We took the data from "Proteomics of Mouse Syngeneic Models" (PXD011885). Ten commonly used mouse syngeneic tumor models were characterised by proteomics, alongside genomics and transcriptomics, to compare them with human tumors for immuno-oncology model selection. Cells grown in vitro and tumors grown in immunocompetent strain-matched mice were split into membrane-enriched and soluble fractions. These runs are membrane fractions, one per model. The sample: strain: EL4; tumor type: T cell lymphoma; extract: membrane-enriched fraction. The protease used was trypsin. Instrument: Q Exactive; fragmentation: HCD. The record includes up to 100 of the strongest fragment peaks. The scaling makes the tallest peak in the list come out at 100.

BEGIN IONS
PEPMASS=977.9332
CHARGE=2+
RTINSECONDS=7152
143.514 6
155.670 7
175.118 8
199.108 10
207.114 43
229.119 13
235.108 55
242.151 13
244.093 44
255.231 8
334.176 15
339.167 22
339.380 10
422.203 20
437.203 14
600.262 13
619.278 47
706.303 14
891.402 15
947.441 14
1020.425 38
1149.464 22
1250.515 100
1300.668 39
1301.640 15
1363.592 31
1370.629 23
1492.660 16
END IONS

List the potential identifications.
SFVEEITEEQYYMMR
Assignment confidence: 99%

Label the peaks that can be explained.
m/z 1250.515: y9
m/z 235.108: b2
m/z 207.114: a2
m/z 1020.425: y7
m/z 1363.592: y10
m/z 1149.464: y8
m/z 1492.660: y11
m/z 891.402: y6
m/z 334.176: b3
m/z 437.203: y3
m/z 229.119: internal-VE
m/z 600.262: y4
m/z 175.118: y1

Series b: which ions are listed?
b2 and b3.

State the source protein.
Protein THEMIS (Themis, Q8BGW0), residues 532 to 546.

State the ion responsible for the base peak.
Identity of m/z 1250.515: y9 - the last 9 residues (TEEQYYMMR), charge 1+.

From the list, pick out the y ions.
y1, y3, y4, y6, y7, y8, y9, y10 and y11.